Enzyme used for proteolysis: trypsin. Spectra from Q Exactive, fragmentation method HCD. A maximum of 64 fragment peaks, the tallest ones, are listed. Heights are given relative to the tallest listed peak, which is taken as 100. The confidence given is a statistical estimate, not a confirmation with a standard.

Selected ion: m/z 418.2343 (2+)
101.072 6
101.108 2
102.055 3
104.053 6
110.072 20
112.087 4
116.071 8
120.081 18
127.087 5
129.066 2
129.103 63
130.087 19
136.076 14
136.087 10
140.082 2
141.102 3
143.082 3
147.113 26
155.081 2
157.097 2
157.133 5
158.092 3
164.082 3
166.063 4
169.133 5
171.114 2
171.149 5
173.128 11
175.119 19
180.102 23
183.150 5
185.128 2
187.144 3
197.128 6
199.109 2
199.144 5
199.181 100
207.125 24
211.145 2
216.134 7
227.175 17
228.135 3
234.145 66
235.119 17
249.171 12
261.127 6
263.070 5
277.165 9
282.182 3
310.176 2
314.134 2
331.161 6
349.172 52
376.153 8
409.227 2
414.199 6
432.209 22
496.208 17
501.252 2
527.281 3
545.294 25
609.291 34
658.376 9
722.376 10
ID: IIIM(+15.99)DSK
How sure: very high
Close rivals: none in contention
Formula: C36H66N8O12S
Precursor mass error: +2.3 ppm
Matched intensity: 63%
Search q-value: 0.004
Measured neutral mass: 834.454 Da
Stretches of unproven order: none
Identified fragments: 199.181: a2, 234.145: y2, 129.103: y1-H2O, 349.172: y3, 609.291: y5, 147.113: y1, 545.294: y5-CH4SO, 432.209: y4-CH4SO, 130.087: y1-NH3, 227.175: b2, 496.208: y4, 722.376: y6, 658.376: y6-CH4SO, 376.153: int IM(+15.99)D, 216.134: y2-H2O, 331.161: y3-H2O, 261.127: int IM(+15.99), 104.053: imm M, 263.070: int M(+15.99)D, 101.108: imm K, 409.227: prec-H2O++